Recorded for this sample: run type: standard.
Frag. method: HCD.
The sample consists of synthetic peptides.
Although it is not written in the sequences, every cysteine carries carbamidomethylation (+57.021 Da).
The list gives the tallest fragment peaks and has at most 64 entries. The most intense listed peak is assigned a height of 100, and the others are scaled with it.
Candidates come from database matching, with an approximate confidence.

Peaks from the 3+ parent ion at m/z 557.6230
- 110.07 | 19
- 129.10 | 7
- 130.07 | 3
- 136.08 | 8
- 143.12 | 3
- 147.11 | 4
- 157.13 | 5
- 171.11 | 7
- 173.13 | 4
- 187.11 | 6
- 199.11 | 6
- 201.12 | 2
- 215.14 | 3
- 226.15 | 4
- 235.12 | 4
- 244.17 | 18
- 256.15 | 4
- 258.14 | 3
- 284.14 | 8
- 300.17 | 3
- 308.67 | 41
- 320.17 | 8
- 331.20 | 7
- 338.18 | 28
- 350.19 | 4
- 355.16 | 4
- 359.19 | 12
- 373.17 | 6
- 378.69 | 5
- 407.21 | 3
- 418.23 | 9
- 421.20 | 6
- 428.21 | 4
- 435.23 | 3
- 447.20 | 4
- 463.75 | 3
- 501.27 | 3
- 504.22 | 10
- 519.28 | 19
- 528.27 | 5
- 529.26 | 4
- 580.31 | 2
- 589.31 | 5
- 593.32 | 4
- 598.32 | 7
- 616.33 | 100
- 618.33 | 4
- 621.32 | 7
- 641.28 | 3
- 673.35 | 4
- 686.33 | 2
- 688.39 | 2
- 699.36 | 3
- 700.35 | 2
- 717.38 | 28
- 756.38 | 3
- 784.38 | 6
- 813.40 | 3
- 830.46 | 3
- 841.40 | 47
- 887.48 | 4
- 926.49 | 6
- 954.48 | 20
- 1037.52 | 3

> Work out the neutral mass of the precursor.
Using (m/z − 1.00728) × 3, the mass is 1669.847 Da.

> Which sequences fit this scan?
- SLHPWYGITPTSSPK, probability 99%

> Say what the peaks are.
110.07 → H immonium
129.10 → y1-H2O
136.08 → Y immonium
143.12 → int. GI-CO
147.11 → y1
171.11 → int. GI
173.13 → a2
199.11 → int. TP
201.12 → b2
215.14 → int. IT
226.15 → y2-H2O
235.12 → int. HP
244.17 → y2
256.15 → int. PW-CO
284.14 → int. PW
308.67 → y6^2+
320.17 → b3-H2O
331.20 → y3
338.18 → b3
350.19 → y7-H2O^2+
359.19 → y7^2+
373.17 → int. PTSS
418.23 → y4
421.20 → b7^2+
435.23 → b4
447.20 → int. PWY
501.27 → y5-H2O
504.22 → int. PWYG
519.28 → y5
528.27 → b9^2+
593.32 → a5
598.32 → y6-H2O
616.33 → y6
621.32 → b5
699.36 → y7-H2O
700.35 → y7-NH3
717.38 → y7
756.38 → a6
784.38 → b6
813.40 → a7
830.46 → y8
841.40 → b7
887.48 → y9
926.49 → a8
954.48 → b8
1037.52 → b9-H2O